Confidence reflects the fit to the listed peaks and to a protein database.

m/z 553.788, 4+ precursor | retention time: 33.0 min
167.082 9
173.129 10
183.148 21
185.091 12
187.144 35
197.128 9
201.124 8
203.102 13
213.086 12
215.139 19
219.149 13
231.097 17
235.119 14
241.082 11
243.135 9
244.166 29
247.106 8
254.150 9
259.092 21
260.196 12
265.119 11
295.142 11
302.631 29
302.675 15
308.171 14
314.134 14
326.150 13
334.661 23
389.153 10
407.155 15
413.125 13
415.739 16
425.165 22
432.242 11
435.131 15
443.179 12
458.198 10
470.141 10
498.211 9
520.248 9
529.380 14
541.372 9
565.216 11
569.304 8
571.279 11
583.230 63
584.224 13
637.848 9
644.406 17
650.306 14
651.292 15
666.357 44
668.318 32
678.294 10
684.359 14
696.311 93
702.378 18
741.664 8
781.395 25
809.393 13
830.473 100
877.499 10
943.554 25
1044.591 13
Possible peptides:
  LGHC[Carbamidomethyl]DLIEETTIGEDRLIK 99%
Modifications: carbamidomethylation on C4 | Calculated mass: 2211.1205 Da | Backbone bonds with an ion: 12 of 18 | Protein match: T-complex protein 1 subunit beta (EmuJ_000702700, A0A068Y3Z8) | Location: 424-442 | Taxon: Echinococcus multilocularis | Observed mass: 2211.123 Da
Matched peaks: 260.196 = y2, 187.144 = y3^2, 529.380 = y4, 644.406 = y5, 830.473 = y7, 415.739 = y7^2, 943.554 = y8, 1044.591 = y9, 637.848 = y11^2, 702.378 = y12^2, 308.171 = b3, 583.230 = b5, 696.311 = b6, 809.393 = b7, 565.216 = b5-H2O, 678.294 = b6-H2O, 668.318 = a6, 781.395 = a7, 413.125 = internal HC[Carbamidomethyl]D, 458.198 = internal GEDR, 470.141 = internal GHC[Carbamidomethyl]D

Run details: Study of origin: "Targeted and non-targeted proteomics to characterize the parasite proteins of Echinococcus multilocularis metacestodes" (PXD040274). This sample is of Echinococcus multilocularis origin. Sample conditions: material: metacestode vesicle tissue; method: nanoLC C18, Q Exactive, data-dependent label-free. Digestion was done with trypsin. Fragmentation mode: HCD.